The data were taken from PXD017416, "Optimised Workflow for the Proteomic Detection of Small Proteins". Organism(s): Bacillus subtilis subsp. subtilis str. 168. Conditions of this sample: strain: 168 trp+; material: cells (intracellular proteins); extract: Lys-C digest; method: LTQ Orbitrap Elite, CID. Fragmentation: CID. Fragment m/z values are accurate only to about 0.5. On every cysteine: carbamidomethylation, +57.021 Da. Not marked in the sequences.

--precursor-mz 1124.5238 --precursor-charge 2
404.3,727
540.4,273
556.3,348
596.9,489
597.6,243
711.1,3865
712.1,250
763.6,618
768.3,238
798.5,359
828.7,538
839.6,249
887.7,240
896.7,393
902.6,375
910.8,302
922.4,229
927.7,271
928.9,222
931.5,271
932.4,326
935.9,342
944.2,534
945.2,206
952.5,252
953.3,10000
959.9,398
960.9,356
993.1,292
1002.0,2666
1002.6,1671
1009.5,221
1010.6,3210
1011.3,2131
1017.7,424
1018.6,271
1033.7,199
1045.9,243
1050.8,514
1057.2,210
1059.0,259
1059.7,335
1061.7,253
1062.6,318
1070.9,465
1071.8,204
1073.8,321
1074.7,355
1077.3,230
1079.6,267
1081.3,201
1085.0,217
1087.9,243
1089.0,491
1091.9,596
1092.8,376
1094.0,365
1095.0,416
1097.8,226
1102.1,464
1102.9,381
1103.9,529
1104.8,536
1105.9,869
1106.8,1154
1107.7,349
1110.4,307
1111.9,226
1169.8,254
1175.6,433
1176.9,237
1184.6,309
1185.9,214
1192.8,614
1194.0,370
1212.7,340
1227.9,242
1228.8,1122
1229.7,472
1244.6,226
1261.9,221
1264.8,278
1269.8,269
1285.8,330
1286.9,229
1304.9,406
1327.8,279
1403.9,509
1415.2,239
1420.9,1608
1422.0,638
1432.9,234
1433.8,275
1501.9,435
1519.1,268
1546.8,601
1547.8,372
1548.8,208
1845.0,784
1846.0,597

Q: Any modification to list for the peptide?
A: No, none to report.

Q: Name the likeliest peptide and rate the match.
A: MPDLNAADVEAAMRMVEGTAR (confidence 99%)

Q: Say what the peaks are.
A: 711.1 -> y13^2; 763.6 -> y7; 828.7 -> b8; 839.6 -> y16^2; 902.6 -> y8-NH3; 927.7 -> b9; 953.3 -> y18^2; 1010.6 -> y19^2; 1033.7 -> y9-NH3; 1050.8 -> y9; 1104.8 -> y10-NH3; 1192.8 -> y11; 1194.0 -> y11 isotope; 1304.9 -> y12-NH3; 1403.9 -> y13-NH3; 1420.9 -> y13; 1422.0 -> y13 isotope; 1845.0 -> b17; 1846.0 -> b17 isotope

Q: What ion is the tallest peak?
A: The ion y18^2 gives the peak at m/z 953.3; it corresponds to the last 18 residues (LNAADVEAAMRMVEGTAR), charge 2+.